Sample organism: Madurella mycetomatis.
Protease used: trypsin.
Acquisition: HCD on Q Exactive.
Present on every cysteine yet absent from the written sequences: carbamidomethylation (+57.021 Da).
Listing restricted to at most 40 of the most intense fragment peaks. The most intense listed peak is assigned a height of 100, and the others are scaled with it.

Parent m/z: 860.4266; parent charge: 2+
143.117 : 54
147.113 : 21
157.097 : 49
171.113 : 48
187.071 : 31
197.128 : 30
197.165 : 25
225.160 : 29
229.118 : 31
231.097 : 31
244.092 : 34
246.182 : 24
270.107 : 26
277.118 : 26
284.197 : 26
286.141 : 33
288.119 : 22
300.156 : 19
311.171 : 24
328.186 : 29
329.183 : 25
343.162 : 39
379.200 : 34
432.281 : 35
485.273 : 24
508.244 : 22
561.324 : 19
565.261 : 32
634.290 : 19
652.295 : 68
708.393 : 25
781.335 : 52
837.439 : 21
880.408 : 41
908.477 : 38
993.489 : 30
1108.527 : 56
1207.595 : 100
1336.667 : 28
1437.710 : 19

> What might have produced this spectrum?
* GVADGIVDLVESGETMK (secure)

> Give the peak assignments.
y11 = 1207.60; y6 = 652.30; y10 = 1108.53; internal-VA-CO = 143.12; y7 = 781.34; b2 = 157.10; internal-VA = 171.11; y8 = 880.41; b4 = 343.16; y3 = 379.20; internal-ADG = 244.09; internal-VAD = 286.14; y5 = 565.26; internal-AD = 187.07; internal-ET = 231.10; internal-DL = 229.12; y9 = 993.49; internal-IVD = 328.19; internal-GET-H2O = 270.11; y4 = 508.24; internal-GET = 288.12; y1 = 147.11; y6-H2O = 634.29

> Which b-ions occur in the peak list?
b2 and b4.

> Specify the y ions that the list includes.
y1, y3, y4, y5, y6, y7, y8, y9, y10 and y11.